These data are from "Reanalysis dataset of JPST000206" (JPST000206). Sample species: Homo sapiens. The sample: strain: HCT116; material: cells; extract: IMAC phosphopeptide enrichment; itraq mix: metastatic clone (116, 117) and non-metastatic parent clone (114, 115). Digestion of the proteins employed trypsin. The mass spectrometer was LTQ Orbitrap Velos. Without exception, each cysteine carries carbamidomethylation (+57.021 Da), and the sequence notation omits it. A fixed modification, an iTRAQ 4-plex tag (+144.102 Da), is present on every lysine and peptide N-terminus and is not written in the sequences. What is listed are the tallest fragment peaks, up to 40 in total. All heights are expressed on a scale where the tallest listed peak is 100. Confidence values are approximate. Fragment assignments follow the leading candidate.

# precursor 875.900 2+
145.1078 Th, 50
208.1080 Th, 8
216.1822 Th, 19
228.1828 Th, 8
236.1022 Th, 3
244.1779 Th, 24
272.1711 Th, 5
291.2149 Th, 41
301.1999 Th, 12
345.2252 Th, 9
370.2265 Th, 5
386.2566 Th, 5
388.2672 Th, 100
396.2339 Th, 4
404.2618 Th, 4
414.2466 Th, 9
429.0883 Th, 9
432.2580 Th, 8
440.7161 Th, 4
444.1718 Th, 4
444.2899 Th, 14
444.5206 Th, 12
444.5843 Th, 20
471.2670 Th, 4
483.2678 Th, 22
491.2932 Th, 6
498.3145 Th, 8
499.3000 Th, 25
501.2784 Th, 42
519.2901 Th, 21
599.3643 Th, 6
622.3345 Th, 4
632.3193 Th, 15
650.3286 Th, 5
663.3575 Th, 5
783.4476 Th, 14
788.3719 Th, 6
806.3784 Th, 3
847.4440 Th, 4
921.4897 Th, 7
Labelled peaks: 291.2149 (y1 +K) | 388.2672 (y2 +P) | 663.3575 (y4 +M(+15.99)Q) | 847.4440 (y6 +PS) | 244.1779 (b1 +V) | 345.2252 (b2 +T) | 432.2580 (b3 +S) | 519.2901 (b4 +S) | 650.3286 (b5 +M) | 498.3145 (y3-H2O) | 499.3000 (y3-NH3) | 599.3643 (y4-CH4SO) | 783.4476 (y6-CH4SO) | 414.2466 (b3-H2O) | 501.2784 (b4-H2O) | 632.3193 (b5-H2O) | 806.3784 (b7-H3PO4) | 216.1822 (a1) | 404.2618 (a3) | 491.2932 (a4) | 622.3345 (a5) | 145.1078 (cleaved tag)
Proposed sequence: VTSSMSS(+79.97)PSM(+15.99)QPK
Probability: 75%
Also possible: VTSSMS(+79.97)SPSM(+15.99)QPK (25%)
Organism: Homo sapiens
Measured neutral mass: 1749.785 Da